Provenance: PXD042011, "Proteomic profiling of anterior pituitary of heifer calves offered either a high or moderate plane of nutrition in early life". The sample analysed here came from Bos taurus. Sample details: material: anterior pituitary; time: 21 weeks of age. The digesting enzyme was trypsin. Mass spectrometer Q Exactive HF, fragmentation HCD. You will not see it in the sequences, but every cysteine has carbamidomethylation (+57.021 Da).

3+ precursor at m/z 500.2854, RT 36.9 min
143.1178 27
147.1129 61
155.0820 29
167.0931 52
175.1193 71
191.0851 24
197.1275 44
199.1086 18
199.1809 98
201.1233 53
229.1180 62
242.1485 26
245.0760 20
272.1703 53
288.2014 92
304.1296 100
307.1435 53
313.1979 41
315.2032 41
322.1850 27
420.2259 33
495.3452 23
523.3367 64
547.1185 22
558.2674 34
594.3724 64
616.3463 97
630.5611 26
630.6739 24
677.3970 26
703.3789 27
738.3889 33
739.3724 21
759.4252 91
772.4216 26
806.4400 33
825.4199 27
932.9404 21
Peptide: RVGPLATTSPVLCK
Probability: 99%
Chemical formula: C65H115N19O19S
Precursor mass error: +0.4 ppm
Explained intensity: 26%
Bond coverage: 8 of 13
Protein: Inositol-3-phosphate synthase 1 (ISYNA1, Q2NL29)
Protein positions: 515-528
Species: Bos taurus
Measured neutral mass: 1497.834 Da
Order not shown by the fragments: R1-G3, P4-L5, P10-V11
Fragment matches: [(147.1129, "y1"), (307.1435, "y2"), (313.1979, "b3"), (420.2259, "y3"), (523.3367, "b5"), (594.3724, "b6"), (616.3463, "y5"), (703.3789, "y6")]